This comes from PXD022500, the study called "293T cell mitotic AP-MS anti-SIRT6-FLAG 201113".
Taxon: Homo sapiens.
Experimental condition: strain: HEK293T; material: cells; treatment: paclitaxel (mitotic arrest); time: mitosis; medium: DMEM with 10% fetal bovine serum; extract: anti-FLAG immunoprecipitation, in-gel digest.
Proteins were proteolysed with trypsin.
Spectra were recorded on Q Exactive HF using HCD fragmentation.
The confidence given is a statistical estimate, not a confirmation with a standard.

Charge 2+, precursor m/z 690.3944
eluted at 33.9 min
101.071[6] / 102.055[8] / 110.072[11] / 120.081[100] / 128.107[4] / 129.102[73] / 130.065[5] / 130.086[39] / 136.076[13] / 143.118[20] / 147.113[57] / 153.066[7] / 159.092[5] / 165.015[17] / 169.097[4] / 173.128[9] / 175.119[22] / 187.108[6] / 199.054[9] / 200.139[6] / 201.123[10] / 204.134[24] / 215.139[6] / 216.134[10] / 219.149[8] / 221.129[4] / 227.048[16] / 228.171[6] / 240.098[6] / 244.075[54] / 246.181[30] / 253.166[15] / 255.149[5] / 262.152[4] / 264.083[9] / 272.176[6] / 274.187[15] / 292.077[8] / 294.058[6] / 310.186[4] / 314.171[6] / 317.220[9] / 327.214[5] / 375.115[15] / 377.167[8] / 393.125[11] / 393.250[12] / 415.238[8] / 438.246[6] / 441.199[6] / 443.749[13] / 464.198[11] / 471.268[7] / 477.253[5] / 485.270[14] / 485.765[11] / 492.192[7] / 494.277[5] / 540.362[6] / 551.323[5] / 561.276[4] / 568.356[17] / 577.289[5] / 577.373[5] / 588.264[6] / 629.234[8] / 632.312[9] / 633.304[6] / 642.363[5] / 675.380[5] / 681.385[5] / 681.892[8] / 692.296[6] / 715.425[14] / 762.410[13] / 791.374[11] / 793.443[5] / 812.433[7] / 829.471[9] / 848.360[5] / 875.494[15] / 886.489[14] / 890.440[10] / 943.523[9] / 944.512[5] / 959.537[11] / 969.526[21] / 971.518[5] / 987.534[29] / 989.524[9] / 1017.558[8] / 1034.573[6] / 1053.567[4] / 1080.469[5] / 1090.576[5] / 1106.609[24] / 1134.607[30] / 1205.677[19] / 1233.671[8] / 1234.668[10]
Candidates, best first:
1. [Carbamidomethyl]-LRQIFNGTFVK	possible
Measured neutral mass: 1378.774 Da
Peak annotations: {"147.113": "y1", "246.181": "y2", "393.250": "y3", "551.323": "y5", "812.433": "y7", "1053.567": "y9", "327.214": "b2", "568.356": "b4", "715.425": "b5", "829.471": "b6", "415.238": "b6(2+)", "886.489": "b7", "443.749": "b7(2+)", "987.534": "b8", "494.277": "b8(2+)", "1134.607": "b9", "1233.671": "b10", "129.102": "y1-H2O", "130.086": "y1-NH3", "228.171": "y2-H2O", "310.186": "b2-NH3", "438.246": "b3-NH3", "969.526": "b8-H2O", "485.270": "b8-H2O(2+)", "143.118": "a1", "540.362": "a4", "959.537": "a8", "1106.609": "a9", "1205.677": "a10", "681.385": "parent-H2O(2+)", "101.071": "Imm-Q", "120.081": "Imm-F", "1234.668": "b10 isotope"}